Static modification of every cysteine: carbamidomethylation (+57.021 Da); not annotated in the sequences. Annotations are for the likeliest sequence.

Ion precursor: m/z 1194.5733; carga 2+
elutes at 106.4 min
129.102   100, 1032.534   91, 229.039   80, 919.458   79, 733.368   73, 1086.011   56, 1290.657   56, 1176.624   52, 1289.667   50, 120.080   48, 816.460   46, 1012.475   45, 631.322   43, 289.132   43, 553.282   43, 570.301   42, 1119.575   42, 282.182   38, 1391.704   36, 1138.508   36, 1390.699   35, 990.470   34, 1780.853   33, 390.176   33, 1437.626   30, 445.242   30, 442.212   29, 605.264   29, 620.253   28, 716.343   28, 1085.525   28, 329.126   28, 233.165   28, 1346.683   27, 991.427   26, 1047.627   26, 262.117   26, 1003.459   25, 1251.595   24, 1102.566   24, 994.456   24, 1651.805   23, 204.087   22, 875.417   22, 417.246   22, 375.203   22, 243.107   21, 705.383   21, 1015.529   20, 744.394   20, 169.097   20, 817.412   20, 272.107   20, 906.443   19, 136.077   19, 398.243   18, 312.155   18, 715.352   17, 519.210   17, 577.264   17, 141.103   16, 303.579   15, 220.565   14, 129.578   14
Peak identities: 1032.534 b(8), 919.458 b(7), 733.368 b(6), 1289.667 b(11), 120.080 imm. F, 631.322 int(PALYW), 289.132 b(2), 553.282 b(5)-NH3, 570.301 b(5), 1119.575 b(9), 282.182 int(PAL), 1391.704 b(12) isotope, 1390.699 b(12), 1780.853 b(15), 390.176 int(QNF), 445.242 int(PALY), 442.212 int(CPAL), 716.343 b(6)-NH3, 1085.525 b(18)++, 329.126 int(CPA), 1003.459 b(17)-NH3++, 1651.805 b(14), 375.203 int(NFI), 817.412 b(14)-H2O++, 272.107 b(2)-NH3, 136.077 imm. Y, 715.352 b(6)-H2O
Top hit: KCPALYWLSGLTCTEQNFIS (prob. 0.99)
Modified residues: only the fixed ones; Molecular formula: C107H162N26O32S2; Theoretical neutral mass: 2387.1290 Da; Error: +1.3 ppm; Intensity explained: 48%; Bonds covered: 11 of 19; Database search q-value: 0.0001; Protein's organism: Homo sapiens; Neutral mass: 2387.132 Da; Order not fixed by the main ion series: K1-C2, P3-L5, G10-L11, C13-T14, Q16-F18, I19-S20

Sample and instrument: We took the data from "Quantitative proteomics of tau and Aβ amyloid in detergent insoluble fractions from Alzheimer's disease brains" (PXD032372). The sample under study is from Homo sapiens. Sample details: material: frontal cortex; clinical group: Alzheimer's disease. enzyme=Lys-N. MS/MS on Orbitrap Eclipse, fragmentation by HCD.